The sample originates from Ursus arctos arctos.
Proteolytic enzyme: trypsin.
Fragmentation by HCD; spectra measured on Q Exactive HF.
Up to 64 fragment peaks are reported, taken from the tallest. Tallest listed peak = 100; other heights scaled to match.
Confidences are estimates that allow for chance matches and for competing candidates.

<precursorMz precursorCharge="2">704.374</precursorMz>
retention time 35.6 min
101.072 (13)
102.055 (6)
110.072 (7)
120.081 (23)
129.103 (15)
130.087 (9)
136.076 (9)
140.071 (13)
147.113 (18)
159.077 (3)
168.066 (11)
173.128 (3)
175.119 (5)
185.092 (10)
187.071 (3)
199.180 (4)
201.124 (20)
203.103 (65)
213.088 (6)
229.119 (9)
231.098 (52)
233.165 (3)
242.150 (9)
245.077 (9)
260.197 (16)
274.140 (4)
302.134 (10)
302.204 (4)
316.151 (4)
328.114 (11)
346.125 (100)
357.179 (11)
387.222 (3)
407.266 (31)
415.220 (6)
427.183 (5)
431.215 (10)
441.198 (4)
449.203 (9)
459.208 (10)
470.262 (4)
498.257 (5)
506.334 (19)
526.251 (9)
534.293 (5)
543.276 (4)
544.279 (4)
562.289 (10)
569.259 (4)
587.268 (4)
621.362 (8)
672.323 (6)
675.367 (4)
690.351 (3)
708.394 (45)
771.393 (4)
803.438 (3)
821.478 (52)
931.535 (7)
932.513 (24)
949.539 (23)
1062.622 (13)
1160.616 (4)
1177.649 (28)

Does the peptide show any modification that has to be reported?
No.

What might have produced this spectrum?
  TEDLQLSDVFLK (very high)

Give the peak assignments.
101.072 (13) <immonium Q>
102.055 (6) <immonium E>
110.072 (7) <?>
120.081 (23) <immonium F>
129.103 (15) <y1-H2O>
130.087 (9) <y1-NH3>
136.076 (9) <?>
140.071 (13) <?>
147.113 (18) <y1>
159.077 (3) <?>
168.066 (11) <?>
173.128 (3) <int LS-CO>
175.119 (5) <?>
185.092 (10) <?>
187.071 (3) <?>
199.180 (4) <?>
201.124 (20) <int LS>
203.103 (65) <a2>
213.088 (6) <b2-H2O>
229.119 (9) <int DL>
231.098 (52) <b2>
233.165 (3) <?>
242.150 (9) <int LQ>
245.077 (9) <int ED>
260.197 (16) <y2>
274.140 (4) <?>
302.134 (10) <int SDV>
302.204 (4) <?>
316.151 (4) <int LSD>
328.114 (11) <b3-H2O>
346.125 (100) <b3>
357.179 (11) <int DLQ>
387.222 (3) <?>
407.266 (31) <y3>
415.220 (6) <int LSDV>
427.183 (5) <?>
431.215 (10) <a4>
441.198 (4) <b4-H2O>
449.203 (9) <int SDVF>
459.208 (10) <b4>
470.262 (4) <int DLQL>
498.257 (5) <?>
506.334 (19) <y4>
526.251 (9) <?>
534.293 (5) <?>
543.276 (4) <?>
544.279 (4) <?>
562.289 (10) <?>
569.259 (4) <b5-H2O>
587.268 (4) <b5>
621.362 (8) <y5>
672.323 (6) <?>
675.367 (4) <?>
690.351 (3) <?>
708.394 (45) <y6>
771.393 (4) <?>
803.438 (3) <?>
821.478 (52) <y7>
931.535 (7) <y8-H2O>
932.513 (24) <y8-NH3>
949.539 (23) <y8>
1062.622 (13) <y9>
1160.616 (4) <y10-NH3>
1177.649 (28) <y10>

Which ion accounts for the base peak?
m/z 346.125, ion b3, the first 3 residues (TED), charge 1+.

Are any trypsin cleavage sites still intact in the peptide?
None were missed.

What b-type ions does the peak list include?
b2, b3, b4 and b5.

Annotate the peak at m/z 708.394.
That peak, m/z 708.394, is y6: the last 6 residues (SDVFLK), charge 1+.